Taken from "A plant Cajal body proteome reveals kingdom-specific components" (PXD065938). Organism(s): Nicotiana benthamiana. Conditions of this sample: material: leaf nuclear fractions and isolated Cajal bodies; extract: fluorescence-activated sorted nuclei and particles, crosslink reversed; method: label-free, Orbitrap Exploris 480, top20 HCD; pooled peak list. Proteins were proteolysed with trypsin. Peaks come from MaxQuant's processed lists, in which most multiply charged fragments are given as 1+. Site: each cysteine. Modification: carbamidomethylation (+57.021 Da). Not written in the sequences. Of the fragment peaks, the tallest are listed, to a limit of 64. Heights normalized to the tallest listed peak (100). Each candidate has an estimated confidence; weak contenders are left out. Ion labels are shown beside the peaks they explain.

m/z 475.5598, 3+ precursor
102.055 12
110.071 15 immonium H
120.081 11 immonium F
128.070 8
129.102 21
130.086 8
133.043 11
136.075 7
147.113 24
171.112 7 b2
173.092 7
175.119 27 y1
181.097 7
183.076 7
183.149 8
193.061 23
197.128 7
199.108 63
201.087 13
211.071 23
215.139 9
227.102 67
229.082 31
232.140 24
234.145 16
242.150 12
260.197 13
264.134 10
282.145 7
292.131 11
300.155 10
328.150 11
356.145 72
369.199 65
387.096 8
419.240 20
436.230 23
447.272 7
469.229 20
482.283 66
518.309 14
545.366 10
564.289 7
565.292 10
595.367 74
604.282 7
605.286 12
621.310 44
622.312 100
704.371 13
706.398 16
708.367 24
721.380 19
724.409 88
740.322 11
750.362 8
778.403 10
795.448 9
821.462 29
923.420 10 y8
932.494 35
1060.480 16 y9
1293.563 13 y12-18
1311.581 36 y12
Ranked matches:
1. IGGHHSDNDFAVR | 0.75
2. something else | 0.25
Measured neutral mass: 1423.658 Da